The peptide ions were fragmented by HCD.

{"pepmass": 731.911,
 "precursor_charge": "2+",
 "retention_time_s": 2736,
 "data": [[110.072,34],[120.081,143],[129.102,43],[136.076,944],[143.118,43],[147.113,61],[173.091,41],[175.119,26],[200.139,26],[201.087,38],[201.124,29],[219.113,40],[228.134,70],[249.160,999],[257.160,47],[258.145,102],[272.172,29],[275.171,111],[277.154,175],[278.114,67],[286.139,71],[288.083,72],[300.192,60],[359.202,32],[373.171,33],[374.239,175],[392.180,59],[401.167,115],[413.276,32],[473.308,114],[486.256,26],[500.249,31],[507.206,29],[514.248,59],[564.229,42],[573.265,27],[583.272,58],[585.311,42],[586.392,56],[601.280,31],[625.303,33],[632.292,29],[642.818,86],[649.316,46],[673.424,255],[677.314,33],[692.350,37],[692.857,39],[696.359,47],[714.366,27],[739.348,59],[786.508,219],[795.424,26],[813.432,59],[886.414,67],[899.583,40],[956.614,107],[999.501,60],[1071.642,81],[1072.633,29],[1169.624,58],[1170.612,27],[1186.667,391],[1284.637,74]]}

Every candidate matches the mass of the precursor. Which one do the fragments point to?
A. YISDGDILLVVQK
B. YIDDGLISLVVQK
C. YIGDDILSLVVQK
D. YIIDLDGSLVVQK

Option B.

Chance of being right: 0.99
Fragment ions: a2 249.160, Imm-Y 136.076, y11 1186.667, y6 673.424, y7 786.508, b2 277.154, y3 374.239, internal IDDG 401.167, y4 473.308, y2 275.171, y9 956.614, y2-NH3 258.145, y10 1071.642, internal DDG 288.083, internal DGL 286.139, internal VQ 228.134, y1 147.113, internal SLV 300.192, b3 392.180, y5 586.392, y2-H2O 257.160, a6 649.316, y1-H2O 129.102, b5 564.229, b6 677.314, internal ISLV 413.276, internal IS 201.124, b4 507.206, internal VQ-CO 200.139